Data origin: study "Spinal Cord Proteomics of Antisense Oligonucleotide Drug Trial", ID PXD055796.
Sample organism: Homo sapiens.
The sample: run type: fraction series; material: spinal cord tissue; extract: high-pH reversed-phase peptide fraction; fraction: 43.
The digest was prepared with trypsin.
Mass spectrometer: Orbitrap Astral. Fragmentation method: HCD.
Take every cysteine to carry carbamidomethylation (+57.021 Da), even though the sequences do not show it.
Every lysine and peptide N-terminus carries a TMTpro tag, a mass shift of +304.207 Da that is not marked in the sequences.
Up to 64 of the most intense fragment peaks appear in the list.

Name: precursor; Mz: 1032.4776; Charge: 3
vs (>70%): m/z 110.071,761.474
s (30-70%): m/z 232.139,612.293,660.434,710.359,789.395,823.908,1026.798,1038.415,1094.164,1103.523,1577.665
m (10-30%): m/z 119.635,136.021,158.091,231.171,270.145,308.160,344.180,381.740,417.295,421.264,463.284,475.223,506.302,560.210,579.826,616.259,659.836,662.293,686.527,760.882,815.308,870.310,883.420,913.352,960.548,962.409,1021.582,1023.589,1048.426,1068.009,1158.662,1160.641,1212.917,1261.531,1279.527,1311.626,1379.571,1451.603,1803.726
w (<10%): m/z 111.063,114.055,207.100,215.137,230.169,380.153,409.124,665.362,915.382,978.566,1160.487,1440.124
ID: LLETPYHCEAGAATDAEATEADGADGR
ID confidence: 0.90
Competing matches: n/a
Modifications: only the fixed ones; Precursor mass error: -0.0 ppm; Intensity explained: 39%; Backbone bonds with an ion: 10 of 26; Measured neutral mass: 3094.411 Da; Residues whose order the peaks leave open: L1-E3, P5-Y6, E9-A10, G11-A12, A13-E17, A18-D22, G23-D25, G26-R27
Marked peaks:
110.071 → H immonium
761.474 → b(4)
232.139 → y(2)
1026.798 → parent-NH3+++
1577.665 → y(17)
823.908 → b(12)++
660.434 → b(3)
1021.582 → b(6)
475.223 → y(5)
659.836 → b(8)++
579.826 → b(7)++
344.180 → int. LET
158.091 → y(1)-NH3
1158.662 → b(7)
962.409 → y(10)